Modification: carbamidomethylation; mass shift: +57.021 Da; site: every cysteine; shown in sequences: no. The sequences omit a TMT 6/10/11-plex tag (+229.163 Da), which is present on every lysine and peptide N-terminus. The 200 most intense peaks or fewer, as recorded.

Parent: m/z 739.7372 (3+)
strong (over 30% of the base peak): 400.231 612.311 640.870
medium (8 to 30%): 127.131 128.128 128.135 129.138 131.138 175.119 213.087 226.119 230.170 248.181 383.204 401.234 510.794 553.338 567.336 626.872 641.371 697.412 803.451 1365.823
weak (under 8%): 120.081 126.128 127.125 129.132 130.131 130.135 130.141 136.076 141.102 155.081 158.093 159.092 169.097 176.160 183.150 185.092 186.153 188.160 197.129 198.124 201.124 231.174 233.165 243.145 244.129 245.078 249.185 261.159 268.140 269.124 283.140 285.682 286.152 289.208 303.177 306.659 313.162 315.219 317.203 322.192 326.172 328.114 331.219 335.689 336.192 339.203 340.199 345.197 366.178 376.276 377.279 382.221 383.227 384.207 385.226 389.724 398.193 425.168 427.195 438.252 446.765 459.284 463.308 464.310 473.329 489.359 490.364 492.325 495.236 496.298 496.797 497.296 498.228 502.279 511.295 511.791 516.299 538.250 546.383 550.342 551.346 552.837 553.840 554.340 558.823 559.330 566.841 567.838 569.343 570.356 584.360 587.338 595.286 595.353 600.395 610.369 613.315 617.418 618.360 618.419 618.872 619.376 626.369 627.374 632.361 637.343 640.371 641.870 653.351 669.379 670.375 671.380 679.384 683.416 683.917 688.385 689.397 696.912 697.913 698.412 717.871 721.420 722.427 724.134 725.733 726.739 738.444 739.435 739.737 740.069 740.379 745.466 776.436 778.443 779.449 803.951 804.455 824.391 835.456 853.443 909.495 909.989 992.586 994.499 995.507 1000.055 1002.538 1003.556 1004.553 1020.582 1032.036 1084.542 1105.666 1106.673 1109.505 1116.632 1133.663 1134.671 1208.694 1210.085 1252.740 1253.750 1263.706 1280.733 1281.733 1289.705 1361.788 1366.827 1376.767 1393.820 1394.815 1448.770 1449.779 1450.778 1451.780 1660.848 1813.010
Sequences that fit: {"SPRPAGPQLFLPDPDPQR": "near certain, 99%"}
Modified residues: only the fixed ones | Precursor mass error: -0.3 ppm | Intensity explained: 76% | Protein match: Protein PAXX (PAXX, Q9BUH6) | Species: Homo sapiens
Interpreted peaks: 120.081: imm(F), 126.128: reporter, 127.125: reporter, 127.131: reporter, 128.128: reporter, 128.135: reporter, 129.132: reporter, 129.138: reporter, 130.131: reporter, 130.135: reporter, 130.141: reporter, 131.138: reporter, 141.102: internal PA-CO, 155.081: internal GP, 158.093: y1-NH3+, 169.097: internal PA, 175.119: y1+, 185.092: internal PD-CO, 198.124: internal PQ-CO, 213.087: internal PD, 226.119: internal PQ, 230.170: cleaved tag, 231.174: cleaved tag 13C, 233.165: internal LF-CO, 261.159: internal LF, 283.140: internal GPQ, 285.682: b3++, 286.152: y2-NH3+, 289.208: a1+, 303.177: y2+, 306.659: y5++, 317.203: b1+, 326.172: internal LPD, 328.114: internal DPD, 339.203: internal PQL, 382.221: y3-H2O+, 383.204: y3-NH3+, 383.227: y3-H2O+ 13C, 384.207: y3-NH3+ 13C, 389.724: b6-NH3++, 400.231: y3+, 401.234: y3+ 13C, 425.168: internal PDPD, 438.252: b7-NH3++, 446.765: b7++, 498.228: y4-NH3+, 502.279: b8-NH3++, 510.794: b8++, 511.295: b8++ 13C, 558.823: b9-NH3++, 559.330: b9-NH3++ 13C, 567.336: b9++, 567.838: b9++ 13C, 570.356: b3+, 595.286: y5-NH3+, 612.311: y5+, 613.315: y5+ 13C, 632.361: b10-NH3++, 640.870: b10++, 641.371: b10++ 13C, 641.870: b10++ 13C2, 697.412: b11++, 697.913: b11++ 13C, 698.412: b11++ 13C2, 721.420: b5-NH3+, 722.427: b5-NH3+ 13C, 739.737: parent+++, 740.069: parent+++ 13C, 778.443: b6-NH3+, 779.449: b6-NH3+ 13C, 803.451: b13++, 803.951: b13++ 13C, 804.455: b13++ 13C2, 824.391: y7+, 909.495: b15++, 909.989: b15++ 13C, 992.586: a8+, 1003.556: b8-NH3+, 1004.553: b8-NH3+ 13C, 1020.582: b8+, 1084.542: y9+, 1105.666: a9+, 1106.673: a9+ 13C, 1116.632: b9-NH3+, 1133.663: b9+, 1134.671: b9+ 13C, 1252.740: a10+, 1253.750: a10+ 13C, 1263.706: b10-NH3+, 1280.733: b10+, 1281.733: b10+ 13C, 1365.823: a11+, 1366.827: a11+ 13C, 1393.820: b11+, 1394.815: b11+ 13C

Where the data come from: This one is from Homo sapiens. Recorded for this sample: material: lung tissue; clinical group: never-smoker lung adenocarcinoma without EGFR or ALK alteration; extract: tryptic peptides, high-pH reversed-phase fraction, global proteome; fraction: 20. The digestion used trypsin. Acquisition: HCD on Q Exactive.